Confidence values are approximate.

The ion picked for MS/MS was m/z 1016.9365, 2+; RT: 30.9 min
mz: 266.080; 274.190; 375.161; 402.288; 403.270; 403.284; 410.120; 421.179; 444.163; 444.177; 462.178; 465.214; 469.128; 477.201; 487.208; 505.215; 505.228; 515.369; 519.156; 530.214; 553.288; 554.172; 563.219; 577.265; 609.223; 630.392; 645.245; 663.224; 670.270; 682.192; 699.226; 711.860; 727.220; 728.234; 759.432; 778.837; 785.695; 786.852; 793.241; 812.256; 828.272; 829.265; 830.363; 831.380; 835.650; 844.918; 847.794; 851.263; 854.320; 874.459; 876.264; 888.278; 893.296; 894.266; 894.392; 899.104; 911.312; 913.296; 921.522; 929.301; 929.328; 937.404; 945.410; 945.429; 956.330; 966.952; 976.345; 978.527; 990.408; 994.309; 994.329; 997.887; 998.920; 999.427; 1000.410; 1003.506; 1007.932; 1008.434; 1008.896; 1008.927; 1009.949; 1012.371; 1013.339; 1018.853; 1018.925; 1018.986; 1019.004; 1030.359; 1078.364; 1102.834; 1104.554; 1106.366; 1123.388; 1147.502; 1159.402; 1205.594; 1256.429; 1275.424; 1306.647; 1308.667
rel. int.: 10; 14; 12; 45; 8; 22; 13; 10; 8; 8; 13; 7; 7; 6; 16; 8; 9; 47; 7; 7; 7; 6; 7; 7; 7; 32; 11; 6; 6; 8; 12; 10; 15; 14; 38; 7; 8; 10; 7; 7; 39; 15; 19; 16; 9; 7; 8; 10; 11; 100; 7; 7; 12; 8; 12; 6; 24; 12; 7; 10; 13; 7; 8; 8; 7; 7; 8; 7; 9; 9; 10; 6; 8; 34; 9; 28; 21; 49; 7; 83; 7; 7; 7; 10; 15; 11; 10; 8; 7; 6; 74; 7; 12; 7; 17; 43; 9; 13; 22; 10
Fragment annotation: y7 at 874.459 | prec-NH3++ iso1 at 1008.927 | y9 at 1104.554 | prec-NH3++ at 1008.434 | y4 at 515.369 | y3 at 402.288 | y10 at 1205.594 | b8 at 828.272 | y6 at 759.432 | y5 at 630.392 | y8 at 1003.506 | b9-H2O at 911.312 | y11 at 1306.647 | prec-H2O++ at 1007.932 | b11 at 1159.402 | b7 at 727.220 | y2 at 274.190 | b9 at 929.328 | b5 at 462.178 | a7 at 699.226 | y15++ at 894.392 | b12-H2O at 1256.429 | b10 at 1030.359 | b5-H2O at 444.177 | b10-NH3 at 1013.339 | b10-H2O at 1012.371
Peptide: GSTESC(+47.98)NTTTEDEDLKVR
Confidence: fairly confident, 90%
Chemical formula: C77H129N23O39S; Calculated monoisotopic mass: 2031.8539 Da; Precursor mass error: +2.2 ppm; Explained intensity: 53%; Protein's organism: Homo sapiens; Measured neutral mass: 2031.858 Da; Order not shown by the fragments: G1-T3, E4-S5, C6-N7, V17-R18

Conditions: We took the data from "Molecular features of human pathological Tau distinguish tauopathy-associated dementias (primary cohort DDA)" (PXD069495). Organism(s): Homo sapiens. Sample conditions: material: cerebral cortex; clinical group: Alzheimer disease; extract: sarkosyl-insoluble fraction. The protease here was trypsin. Data acquired on timsTOF Pro.